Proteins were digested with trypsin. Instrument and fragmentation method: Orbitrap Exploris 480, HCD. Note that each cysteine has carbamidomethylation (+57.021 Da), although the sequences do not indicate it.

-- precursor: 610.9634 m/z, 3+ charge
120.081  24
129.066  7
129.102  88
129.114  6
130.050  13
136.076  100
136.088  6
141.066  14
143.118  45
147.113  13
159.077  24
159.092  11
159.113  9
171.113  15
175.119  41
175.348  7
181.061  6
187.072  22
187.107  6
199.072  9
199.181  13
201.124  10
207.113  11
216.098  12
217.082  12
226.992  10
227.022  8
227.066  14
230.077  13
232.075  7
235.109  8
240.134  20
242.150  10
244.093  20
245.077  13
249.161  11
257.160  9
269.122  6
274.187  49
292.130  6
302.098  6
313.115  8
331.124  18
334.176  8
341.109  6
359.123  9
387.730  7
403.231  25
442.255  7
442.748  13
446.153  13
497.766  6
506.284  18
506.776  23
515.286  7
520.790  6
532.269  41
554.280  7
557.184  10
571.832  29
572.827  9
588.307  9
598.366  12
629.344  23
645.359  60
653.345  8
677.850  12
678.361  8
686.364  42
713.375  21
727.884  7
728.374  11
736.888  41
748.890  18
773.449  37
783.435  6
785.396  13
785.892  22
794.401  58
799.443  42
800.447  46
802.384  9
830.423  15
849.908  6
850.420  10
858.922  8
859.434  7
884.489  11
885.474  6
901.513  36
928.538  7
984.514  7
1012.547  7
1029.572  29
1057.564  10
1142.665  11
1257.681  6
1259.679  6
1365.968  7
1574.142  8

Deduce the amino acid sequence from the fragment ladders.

Neutral precursor mass: 1829.868 Da, from m/z 610.9634 at charge 3+.

Reading from the C-terminal end, the y series starts at water plus a proton (19.018):
y1 175.119: +156.101 = R
y2 274.187: +99.068 = V
y3 403.231: +129.044 = E
y4 532.269: +129.038 = E
y5 645.359: +113.090 = L/I
y6 773.449: +128.090 = K
y7 901.513: +128.064 = Q
y8 1029.572: +128.059 = Q
y9 1142.665: +113.093 = L/I
y10 1257.681: +115.016 = D
Subtract the last y ion from the whole peptide (MH+): 573.19 = a stretch of undetermined residues

b ladder (N-terminus first), start = proton (1.007):
b? 244.093: +243.086 = a gap that could be D + Q, or E + N, or G + W
b? 359.123: +115.030 = D

The complement of y 1257.681 lies 215.08 from b 359.123: a gap that could be N + T, or Q + S

These steps get as far as <243.086>D<215.08>DLQQKLEEVR, leaving the gaps open. Any L could be I.

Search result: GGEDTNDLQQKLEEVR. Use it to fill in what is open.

Gap 243.086 -> GGE (243.086)
Gap 215.08 -> TN (215.091)
Its calculated mass is 1829.876 Da, and the precursor gives 1829.868.

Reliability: 99%
Peak assignments: y_5 at 645.36; y_13(2+) at 794.40; y_2 at 274.19; y_11(2+) at 686.36; y_12(2+) at 736.89; y_1 at 175.12; y_4 at 532.27; y_6 at 773.45; y_7 at 901.51; y_8 at 1029.57; y_9(2+) at 571.83; y_3 at 403.23; internal GE-CO at 159.08; y_10(2+) at 629.34; y_8-NH3(2+) at 506.78; internal GE at 187.07; y_13-NH3(2+) at 785.89; b_3 at 244.09; y_8-H2O(2+) at 506.28; a_4 at 331.12; internal ED-H2O at 227.07; y_13-H2O(2+) at 785.40; internal DTND at 446.15; internal ED at 245.08; y_7-NH3(2+) at 442.75; internal ND at 230.08; a_3 at 216.10; internal DT at 217.08; y_11-NH3(2+) at 677.85; y_12-NH3(2+) at 728.37; y_9 at 1142.67; y_7-NH3 at 884.49; y_14-NH3(2+) at 850.42; b_6-NH3 at 557.18; internal LQ at 242.15; y_2-NH3 at 257.16; internal DT-H2O at 199.07; b_4 at 359.12; y_14(2+) at 858.92; y_8(2+) at 515.29; y_8-NH3 at 1012.55; y_7-H2O(2+) at 442.26; y_12-H2O(2+) at 727.88; internal GED at 302.10; y_14-H2O(2+) at 849.91; b_4-H2O at 341.11; y_10 at 1257.68; imm. R at 129.11